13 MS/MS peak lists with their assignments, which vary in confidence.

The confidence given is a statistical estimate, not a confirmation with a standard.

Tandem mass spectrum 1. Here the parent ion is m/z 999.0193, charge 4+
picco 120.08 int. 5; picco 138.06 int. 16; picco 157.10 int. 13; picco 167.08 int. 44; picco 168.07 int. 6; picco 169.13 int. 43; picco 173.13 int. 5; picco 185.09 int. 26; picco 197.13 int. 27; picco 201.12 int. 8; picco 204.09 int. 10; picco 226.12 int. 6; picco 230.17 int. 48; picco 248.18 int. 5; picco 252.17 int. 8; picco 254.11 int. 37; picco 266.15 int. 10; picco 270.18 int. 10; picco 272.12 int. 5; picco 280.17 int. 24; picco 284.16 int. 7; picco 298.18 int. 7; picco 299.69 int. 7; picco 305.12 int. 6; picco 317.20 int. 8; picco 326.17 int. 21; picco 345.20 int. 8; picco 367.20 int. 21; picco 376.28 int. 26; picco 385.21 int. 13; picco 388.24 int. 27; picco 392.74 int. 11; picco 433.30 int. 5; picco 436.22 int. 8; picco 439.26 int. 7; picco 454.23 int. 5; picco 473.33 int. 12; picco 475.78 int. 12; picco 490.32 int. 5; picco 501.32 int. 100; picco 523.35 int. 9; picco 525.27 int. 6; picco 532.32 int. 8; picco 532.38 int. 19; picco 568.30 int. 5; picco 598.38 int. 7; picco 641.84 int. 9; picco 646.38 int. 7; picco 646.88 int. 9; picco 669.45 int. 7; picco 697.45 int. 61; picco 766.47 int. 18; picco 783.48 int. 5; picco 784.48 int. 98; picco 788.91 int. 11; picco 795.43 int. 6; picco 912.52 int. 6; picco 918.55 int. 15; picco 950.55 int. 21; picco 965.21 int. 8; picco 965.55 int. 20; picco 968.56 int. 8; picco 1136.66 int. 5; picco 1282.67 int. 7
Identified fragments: no ion series assigned
Rank 1: unknown

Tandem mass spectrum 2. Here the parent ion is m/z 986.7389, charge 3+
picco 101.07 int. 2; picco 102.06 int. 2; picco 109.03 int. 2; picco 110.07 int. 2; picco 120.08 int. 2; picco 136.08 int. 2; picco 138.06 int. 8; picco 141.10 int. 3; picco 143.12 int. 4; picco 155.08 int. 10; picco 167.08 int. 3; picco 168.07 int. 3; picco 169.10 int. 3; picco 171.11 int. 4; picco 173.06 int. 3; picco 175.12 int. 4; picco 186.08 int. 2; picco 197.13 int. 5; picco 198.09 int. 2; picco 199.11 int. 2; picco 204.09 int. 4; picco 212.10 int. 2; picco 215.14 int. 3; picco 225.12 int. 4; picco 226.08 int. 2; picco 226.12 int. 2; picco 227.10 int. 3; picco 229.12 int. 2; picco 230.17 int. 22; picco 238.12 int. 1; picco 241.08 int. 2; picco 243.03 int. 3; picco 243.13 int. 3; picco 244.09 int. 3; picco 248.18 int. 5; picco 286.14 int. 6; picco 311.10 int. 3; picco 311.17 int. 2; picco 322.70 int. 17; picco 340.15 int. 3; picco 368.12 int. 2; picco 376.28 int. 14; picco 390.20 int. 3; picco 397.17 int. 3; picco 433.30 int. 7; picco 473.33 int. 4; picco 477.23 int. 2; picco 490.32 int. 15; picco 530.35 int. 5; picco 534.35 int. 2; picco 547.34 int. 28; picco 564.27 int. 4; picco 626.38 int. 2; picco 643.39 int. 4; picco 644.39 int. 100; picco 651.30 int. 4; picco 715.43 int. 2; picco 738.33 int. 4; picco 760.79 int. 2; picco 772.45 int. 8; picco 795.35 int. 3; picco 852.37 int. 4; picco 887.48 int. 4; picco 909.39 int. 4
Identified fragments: no ion series assigned
Rank 1: no reliable match

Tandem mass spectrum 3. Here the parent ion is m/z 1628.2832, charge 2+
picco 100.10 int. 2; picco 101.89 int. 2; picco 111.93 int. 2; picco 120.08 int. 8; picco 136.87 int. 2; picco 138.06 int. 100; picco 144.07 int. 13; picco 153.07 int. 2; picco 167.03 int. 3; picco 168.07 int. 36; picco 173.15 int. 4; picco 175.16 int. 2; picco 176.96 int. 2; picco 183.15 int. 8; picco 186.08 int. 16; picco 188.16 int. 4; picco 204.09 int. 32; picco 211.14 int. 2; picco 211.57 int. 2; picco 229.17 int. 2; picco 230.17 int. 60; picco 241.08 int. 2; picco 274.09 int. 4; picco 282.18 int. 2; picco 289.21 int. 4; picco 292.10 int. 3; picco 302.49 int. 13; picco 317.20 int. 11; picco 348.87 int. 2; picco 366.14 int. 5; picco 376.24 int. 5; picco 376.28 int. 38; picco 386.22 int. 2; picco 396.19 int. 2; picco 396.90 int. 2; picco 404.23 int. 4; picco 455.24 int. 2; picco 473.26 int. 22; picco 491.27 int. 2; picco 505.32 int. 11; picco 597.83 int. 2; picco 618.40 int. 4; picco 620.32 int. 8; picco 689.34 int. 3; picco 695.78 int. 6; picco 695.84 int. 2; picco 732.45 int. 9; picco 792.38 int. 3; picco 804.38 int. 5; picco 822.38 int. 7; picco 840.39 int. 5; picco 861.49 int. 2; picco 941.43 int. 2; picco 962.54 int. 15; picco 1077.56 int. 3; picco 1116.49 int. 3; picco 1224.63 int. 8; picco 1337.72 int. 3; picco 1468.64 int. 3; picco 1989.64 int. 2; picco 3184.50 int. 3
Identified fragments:
376.28: y1+ +K[+229.1629]
505.32: y2+ +E
618.40: y3+ +L
732.45: y4+ +N
861.49: y5+ +E
962.54: y6+ +T
1077.56: y7+ +D
1224.63: y8+ +F
1337.72: y9+ +I
317.20: b1+ +[+229.1629]-S
404.23: b2+ +S
491.27: b3+ +S
840.39: b6+ +FSD
386.22: b2-H2O+
473.26: b3-H2O+
620.32: b4-H2O+
822.38: b6-H2O+
289.21: a1+
376.24: a2+
282.18: internal-PIA
120.08: imm F
230.17: tag ion
Rank 1: [+229.1629]-SSSFSDTLEESS[+79.9663]PIAAIFDTENLEK[+229.1629]
Estimated confidence: favoured, 75%
Next best: [+229.1629]-SSSFSDTLEES[+79.9663]SPIAAIFDTENLEK[+229.1629] (outside chance, 20%)

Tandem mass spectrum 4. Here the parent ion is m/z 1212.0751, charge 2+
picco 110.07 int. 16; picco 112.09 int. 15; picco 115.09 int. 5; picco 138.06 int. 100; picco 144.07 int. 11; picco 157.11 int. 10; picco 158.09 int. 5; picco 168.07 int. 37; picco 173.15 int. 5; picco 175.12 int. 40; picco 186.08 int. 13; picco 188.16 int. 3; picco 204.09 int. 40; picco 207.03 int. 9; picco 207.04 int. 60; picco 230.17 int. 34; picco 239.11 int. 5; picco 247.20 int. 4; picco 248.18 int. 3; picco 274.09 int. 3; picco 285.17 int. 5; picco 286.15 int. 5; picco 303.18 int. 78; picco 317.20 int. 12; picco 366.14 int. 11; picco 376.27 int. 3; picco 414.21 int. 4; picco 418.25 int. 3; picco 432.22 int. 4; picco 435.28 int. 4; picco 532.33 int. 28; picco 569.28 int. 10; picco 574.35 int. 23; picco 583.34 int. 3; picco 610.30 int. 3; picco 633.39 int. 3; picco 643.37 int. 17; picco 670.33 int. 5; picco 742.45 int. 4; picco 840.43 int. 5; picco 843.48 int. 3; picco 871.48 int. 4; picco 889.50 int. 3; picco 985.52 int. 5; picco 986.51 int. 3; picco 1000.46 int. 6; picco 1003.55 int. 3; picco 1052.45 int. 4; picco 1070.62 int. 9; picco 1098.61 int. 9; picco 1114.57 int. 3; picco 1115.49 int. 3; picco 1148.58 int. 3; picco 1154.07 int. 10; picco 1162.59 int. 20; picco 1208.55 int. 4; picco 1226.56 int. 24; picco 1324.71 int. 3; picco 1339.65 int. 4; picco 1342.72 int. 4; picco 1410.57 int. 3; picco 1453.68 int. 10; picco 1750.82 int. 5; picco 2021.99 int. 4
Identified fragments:
175.12: y1+ +R
303.18: y2+ +Q
432.22: y3+ +E
569.28: y4+ +H
670.33: y5+ +T
1000.46: y8+ +C[+57.0215]GI
1226.56: y10+ +PE
1339.65: y11+ +L
1453.68: y12+ +N
317.20: b1+ +[+229.1629]-S
418.25: b2+ +T
574.35: b3+ +R
157.11: y1-H2O+
158.09: y1-NH3+
285.17: y2-H2O+
286.15: y2-NH3+
414.21: y3-H2O+
1208.55: y10-H2O+
1750.82: y15-H3PO4+
643.37: b4-H3PO4+
742.45: b5-H3PO4+
871.48: b6-H3PO4+
985.52: b7-H3PO4+
1098.61: b8-H3PO4+
1324.71: b10-H3PO4+
2021.99: b16-H3PO4+
1162.59: p-H3PO4++
239.11: internal-TH
110.07: imm H
112.09: imm R-NH3
230.17: tag ion
Rank 1: [+229.1629]-STRS[+79.9663]VENLPEC[+57.0215]GITHEQR at M+1
Estimated confidence: secure, 99%
Next best: nothing close

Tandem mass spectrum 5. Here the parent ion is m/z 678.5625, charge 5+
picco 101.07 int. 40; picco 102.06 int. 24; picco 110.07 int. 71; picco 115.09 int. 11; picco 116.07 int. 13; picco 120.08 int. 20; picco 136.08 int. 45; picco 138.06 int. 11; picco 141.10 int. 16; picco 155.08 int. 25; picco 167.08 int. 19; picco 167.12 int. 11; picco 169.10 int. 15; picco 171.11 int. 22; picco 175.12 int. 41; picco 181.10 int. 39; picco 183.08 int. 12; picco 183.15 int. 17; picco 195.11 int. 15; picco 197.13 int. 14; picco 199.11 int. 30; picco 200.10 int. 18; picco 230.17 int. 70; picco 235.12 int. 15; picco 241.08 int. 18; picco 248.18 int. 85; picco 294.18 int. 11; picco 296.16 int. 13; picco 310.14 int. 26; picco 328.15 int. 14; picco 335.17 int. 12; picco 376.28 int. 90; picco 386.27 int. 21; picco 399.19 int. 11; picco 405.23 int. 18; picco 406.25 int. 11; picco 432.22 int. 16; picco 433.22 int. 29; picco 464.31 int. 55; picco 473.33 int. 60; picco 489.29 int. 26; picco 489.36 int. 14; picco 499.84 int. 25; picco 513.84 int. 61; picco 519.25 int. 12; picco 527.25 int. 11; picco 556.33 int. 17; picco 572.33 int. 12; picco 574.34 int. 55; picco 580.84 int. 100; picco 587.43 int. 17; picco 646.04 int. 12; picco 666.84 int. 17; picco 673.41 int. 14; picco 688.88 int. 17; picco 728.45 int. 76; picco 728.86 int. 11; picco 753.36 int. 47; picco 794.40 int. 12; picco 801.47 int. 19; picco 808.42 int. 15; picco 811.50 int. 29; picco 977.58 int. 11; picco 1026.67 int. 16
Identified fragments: no ion series assigned
Rank 1: no reliable match

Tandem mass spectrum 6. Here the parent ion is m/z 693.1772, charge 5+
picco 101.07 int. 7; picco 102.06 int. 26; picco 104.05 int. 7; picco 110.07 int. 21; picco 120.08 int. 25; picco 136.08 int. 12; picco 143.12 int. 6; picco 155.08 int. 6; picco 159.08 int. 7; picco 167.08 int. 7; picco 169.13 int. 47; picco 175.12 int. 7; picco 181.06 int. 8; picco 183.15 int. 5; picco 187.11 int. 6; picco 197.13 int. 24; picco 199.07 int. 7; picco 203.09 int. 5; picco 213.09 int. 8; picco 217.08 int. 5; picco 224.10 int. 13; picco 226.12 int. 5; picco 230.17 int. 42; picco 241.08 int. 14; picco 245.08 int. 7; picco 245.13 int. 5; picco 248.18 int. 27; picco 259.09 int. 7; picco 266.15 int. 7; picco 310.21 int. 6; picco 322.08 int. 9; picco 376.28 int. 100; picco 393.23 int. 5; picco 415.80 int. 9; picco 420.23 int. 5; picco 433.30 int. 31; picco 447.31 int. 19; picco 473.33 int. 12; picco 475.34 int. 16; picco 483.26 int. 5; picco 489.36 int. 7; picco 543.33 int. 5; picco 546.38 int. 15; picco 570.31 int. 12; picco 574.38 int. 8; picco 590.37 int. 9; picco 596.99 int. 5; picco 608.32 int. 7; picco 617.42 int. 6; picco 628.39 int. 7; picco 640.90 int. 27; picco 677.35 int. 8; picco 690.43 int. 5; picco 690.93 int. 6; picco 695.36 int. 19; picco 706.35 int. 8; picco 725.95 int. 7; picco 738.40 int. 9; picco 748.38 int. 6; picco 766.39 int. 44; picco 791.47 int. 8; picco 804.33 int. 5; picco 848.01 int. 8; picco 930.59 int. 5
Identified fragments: no ion series assigned
Rank 1: no reliable match

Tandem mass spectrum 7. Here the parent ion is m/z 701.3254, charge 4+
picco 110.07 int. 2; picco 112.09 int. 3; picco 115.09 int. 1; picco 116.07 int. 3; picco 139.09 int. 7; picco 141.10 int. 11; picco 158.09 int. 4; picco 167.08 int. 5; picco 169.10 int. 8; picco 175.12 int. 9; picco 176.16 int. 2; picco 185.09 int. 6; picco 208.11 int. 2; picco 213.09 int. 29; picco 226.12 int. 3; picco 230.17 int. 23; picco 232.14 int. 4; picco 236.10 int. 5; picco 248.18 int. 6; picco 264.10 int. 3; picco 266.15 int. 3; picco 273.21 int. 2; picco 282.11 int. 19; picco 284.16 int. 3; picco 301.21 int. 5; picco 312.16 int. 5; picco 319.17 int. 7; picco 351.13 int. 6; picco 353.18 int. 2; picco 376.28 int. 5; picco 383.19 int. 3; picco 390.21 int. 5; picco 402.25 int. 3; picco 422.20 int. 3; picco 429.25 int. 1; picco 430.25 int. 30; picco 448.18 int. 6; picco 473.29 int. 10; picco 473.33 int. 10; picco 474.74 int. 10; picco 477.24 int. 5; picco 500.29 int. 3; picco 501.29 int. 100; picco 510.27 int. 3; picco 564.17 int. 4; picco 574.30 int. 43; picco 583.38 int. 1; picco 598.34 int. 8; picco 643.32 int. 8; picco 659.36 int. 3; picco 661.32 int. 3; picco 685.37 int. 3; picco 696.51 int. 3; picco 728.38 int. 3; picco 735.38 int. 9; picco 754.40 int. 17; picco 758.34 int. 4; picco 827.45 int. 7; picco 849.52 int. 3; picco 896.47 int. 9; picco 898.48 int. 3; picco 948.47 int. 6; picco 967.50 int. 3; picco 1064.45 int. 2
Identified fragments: no ion series assigned
Rank 1: no peptide assigned

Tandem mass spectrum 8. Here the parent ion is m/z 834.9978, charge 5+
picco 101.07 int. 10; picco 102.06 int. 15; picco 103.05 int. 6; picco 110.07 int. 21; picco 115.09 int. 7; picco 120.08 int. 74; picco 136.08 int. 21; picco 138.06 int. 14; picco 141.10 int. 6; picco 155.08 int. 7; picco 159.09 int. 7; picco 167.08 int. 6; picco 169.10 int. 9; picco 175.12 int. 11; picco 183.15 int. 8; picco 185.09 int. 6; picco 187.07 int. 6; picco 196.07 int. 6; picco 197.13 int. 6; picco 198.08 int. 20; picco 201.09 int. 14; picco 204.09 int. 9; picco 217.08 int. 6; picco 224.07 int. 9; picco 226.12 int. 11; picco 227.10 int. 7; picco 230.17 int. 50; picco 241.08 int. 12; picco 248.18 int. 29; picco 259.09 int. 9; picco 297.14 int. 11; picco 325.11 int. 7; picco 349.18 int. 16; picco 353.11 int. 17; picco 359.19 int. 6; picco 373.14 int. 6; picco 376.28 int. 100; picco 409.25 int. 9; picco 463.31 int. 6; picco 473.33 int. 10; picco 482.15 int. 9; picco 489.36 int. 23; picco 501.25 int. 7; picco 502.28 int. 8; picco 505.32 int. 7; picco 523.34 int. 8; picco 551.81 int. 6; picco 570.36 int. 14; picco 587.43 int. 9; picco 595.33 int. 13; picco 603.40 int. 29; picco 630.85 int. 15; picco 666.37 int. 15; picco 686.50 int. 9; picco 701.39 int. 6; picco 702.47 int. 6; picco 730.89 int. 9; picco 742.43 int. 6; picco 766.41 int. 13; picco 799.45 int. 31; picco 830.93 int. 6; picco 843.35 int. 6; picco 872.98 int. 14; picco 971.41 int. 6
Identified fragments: no ion series assigned
Rank 1: not identified

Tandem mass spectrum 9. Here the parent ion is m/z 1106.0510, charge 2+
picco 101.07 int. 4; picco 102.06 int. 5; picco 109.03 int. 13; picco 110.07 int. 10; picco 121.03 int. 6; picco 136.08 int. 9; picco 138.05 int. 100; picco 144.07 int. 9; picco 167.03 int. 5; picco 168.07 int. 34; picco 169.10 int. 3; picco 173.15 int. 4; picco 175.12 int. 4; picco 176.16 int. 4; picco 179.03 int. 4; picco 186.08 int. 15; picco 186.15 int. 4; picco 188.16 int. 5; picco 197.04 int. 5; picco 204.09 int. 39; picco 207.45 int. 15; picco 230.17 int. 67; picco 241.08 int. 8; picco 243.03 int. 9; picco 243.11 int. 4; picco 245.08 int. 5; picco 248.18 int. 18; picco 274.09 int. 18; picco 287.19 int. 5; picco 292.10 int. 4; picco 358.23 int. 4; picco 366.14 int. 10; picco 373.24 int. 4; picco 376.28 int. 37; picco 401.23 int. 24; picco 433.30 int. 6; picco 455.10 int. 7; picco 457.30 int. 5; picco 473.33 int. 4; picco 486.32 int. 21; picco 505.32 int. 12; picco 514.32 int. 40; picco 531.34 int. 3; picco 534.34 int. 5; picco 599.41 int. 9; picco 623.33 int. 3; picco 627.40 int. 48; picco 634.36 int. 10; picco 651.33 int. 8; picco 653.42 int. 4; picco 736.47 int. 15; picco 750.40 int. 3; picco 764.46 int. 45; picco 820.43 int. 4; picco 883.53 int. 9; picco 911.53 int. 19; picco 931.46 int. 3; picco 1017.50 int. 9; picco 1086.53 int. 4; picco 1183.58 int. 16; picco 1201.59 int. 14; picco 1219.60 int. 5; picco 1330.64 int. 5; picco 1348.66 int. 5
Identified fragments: no ion series assigned
Rank 1: unidentified

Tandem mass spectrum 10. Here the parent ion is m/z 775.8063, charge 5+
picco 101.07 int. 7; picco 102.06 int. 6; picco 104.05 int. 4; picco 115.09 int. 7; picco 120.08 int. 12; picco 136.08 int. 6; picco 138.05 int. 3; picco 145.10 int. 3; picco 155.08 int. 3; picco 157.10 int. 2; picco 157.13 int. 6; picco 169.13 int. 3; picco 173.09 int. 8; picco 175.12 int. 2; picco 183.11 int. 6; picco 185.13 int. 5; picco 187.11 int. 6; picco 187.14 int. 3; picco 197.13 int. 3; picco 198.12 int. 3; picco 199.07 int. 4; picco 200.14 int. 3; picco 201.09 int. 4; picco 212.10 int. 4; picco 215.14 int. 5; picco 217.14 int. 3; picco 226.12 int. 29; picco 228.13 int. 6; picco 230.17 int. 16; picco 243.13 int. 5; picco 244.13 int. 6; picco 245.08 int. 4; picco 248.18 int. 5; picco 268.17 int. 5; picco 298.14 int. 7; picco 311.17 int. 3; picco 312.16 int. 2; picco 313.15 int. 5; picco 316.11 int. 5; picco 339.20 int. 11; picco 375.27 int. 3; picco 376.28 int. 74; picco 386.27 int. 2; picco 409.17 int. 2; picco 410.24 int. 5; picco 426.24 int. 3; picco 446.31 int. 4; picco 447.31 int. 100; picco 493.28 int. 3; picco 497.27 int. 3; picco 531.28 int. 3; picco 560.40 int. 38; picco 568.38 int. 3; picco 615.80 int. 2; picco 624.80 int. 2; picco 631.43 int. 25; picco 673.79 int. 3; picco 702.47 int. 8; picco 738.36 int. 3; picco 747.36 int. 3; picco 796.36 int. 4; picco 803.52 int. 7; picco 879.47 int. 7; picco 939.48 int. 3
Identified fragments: no ion series assigned
Rank 1: not identified

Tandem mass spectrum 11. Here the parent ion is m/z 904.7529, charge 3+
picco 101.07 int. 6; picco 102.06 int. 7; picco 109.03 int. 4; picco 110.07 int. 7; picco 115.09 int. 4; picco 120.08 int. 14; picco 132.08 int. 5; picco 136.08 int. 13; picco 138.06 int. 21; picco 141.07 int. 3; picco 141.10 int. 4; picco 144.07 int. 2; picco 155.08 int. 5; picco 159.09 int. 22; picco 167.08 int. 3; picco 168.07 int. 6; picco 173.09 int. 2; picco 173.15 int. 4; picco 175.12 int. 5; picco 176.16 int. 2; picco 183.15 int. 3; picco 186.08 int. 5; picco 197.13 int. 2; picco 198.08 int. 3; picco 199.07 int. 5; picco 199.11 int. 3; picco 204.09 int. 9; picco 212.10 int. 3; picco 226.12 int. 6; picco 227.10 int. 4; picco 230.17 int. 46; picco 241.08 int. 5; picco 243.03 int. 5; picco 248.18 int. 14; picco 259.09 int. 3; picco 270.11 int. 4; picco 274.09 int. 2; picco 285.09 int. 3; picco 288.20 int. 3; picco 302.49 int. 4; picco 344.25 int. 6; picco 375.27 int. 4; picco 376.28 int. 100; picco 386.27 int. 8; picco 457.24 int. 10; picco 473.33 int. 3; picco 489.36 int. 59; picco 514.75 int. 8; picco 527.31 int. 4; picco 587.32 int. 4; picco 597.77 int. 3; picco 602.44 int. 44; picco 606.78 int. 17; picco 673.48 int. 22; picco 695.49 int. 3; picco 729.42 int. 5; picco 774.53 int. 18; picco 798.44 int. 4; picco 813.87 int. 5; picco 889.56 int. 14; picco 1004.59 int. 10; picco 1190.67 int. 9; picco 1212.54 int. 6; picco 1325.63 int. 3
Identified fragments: no ion series assigned
Rank 1: unidentified

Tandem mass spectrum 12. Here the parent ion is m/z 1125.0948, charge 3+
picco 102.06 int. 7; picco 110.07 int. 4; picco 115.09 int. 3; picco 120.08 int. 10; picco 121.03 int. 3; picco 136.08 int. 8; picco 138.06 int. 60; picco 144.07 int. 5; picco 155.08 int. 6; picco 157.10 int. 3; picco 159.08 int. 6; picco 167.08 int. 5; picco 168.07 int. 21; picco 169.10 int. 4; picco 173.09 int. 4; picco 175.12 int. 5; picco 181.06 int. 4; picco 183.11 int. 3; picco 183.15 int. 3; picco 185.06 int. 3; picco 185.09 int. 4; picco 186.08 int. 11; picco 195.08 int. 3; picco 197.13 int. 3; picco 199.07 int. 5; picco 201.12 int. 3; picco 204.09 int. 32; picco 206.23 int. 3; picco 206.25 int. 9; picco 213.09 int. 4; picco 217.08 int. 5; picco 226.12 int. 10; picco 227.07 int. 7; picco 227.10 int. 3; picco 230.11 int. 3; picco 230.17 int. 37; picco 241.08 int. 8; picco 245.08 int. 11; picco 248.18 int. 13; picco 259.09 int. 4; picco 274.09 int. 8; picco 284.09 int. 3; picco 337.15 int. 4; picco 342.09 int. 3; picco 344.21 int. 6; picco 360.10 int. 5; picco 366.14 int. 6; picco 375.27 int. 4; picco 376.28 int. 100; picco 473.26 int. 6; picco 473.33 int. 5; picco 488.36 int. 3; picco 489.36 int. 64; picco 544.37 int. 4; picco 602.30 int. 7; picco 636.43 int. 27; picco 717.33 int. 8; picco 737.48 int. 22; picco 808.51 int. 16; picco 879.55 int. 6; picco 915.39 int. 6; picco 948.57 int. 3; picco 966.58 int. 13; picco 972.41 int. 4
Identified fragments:
376.28: y1+ +K[+229.1629]
489.36: y2+ +L
636.43: y3+ +F
737.48: y4+ +T
808.51: y5+ +A
879.55: y6+ +A
966.58: y7+ +S
344.21: b1+ +[+229.1629]-N
473.26: b2+ +E
602.30: b3+ +E
717.33: b4+ +D
948.57: y7-H2O+
915.39: b6-H3PO4+
972.41: b7-H3PO4+
155.08: internal-AT-H2O
157.10: internal-GV
159.08: internal-SA
173.09: internal-AT
217.08: internal-ED-CO
227.07: internal-ED-H2O
230.11: internal-SAA
241.08: internal-EE-H2O
245.08: internal-ED
259.09: internal-EE
342.09: internal-DED-H2O
360.10: internal-DED
102.06: imm E
120.08: imm F
230.17: tag ion
Rank 1: [+229.1629]-NEEDS[+79.9663]EGS[+79.9663]S[+79.9663]DEDEDEDGVSAATFLK[+229.1629]
Estimated confidence: probable, 95%
Next best: nothing close

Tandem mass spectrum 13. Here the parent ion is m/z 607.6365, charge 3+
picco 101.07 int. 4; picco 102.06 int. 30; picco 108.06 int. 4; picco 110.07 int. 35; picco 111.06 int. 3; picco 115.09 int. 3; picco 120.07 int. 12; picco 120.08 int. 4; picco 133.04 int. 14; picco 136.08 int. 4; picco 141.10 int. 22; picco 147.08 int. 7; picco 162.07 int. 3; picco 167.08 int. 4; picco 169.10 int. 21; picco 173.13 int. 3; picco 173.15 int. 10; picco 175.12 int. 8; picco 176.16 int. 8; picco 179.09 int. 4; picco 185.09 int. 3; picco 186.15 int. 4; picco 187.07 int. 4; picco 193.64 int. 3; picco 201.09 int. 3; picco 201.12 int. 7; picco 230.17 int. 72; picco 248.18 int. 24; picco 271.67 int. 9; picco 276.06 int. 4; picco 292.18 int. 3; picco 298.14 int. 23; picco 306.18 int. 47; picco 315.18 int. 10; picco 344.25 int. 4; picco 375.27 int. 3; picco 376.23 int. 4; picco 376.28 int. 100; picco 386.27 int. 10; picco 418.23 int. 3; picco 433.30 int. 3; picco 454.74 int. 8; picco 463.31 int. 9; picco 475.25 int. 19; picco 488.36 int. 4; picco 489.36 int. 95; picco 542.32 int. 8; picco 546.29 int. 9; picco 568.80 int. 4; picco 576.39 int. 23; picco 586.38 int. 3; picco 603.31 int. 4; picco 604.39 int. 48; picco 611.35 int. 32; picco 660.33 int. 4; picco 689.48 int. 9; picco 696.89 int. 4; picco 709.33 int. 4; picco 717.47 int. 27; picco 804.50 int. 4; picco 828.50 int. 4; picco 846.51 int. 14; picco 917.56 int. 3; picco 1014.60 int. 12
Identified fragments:
376.28: y1+ +K[+229.1629]
489.36: y2+ +L
604.39: y3+ +D
717.47: y4+ +L
846.51: y5+ +E
917.56: y6+ +A
1014.60: y7+ +P
386.27: b1+ +[+229.1629]-R
193.64: b1++
586.38: y3-H2O+
828.50: y5-H2O+
542.32: b3-H3PO4+
271.67: b3-H3PO4++
709.33: b4-H3PO4+
298.14: internal-PAE
102.06: imm E
230.17: tag ion
Rank 1: [+229.1629]-RSS[+79.9663]S[+79.9663]PAELDLK[+229.1629]
Estimated confidence: favoured, 65%
Next best: [+229.1629]-RS[+79.9663]SS[+79.9663]PAELDLK[+229.1629] (outside chance, 35%)

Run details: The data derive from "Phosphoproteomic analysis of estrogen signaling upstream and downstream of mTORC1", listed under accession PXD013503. The sample was taken from Homo sapiens. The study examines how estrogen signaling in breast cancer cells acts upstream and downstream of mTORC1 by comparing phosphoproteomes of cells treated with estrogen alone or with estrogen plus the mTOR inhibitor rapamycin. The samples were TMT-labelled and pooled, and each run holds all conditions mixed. Cells digested with trypsin, TMT-labelled, phosphopeptide-enriched and fractionated; LC-MS/MS on a Q Exactive. The peptides were measured on Q Exactive.